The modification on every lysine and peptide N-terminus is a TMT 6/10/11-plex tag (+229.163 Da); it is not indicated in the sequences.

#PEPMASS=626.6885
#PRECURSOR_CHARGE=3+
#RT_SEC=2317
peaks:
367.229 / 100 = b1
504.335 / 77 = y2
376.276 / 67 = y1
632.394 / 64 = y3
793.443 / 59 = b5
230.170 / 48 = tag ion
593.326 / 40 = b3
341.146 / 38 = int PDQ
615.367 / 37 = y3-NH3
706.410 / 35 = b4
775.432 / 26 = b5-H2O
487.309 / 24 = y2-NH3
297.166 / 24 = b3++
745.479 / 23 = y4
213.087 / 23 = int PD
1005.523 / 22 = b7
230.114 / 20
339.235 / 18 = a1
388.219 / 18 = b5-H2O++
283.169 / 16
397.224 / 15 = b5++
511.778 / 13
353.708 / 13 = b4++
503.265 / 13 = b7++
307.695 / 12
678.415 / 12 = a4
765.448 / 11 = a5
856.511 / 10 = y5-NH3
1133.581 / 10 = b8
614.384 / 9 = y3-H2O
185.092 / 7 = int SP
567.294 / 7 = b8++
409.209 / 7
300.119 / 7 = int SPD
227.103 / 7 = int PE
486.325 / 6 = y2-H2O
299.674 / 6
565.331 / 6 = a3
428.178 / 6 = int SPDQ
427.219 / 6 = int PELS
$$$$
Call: HPELSPDQLQQK
Match confidence: 0.99
Runners-up: none
PTMs: only the fixed ones; Calculated monoisotopic mass: 1877.0413 Da; Cleavages seen: 9 of 11; From protein: NAD kinase 2, mitochondrial (Nadk2, A0A0B4KEG0); Observed mass: 1877.044 Da

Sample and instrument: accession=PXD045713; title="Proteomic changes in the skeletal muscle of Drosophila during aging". The sample was obtained from Drosophila melanogaster. Experimental condition: run type: fraction series; strain: w1118; material: thorax (skeletal muscle), male; mixed conditions: age 1 week and 8 weeks; fraction: 11. The digesting enzyme was trypsin. Fragmentation by HCD; spectra measured on Orbitrap Fusion.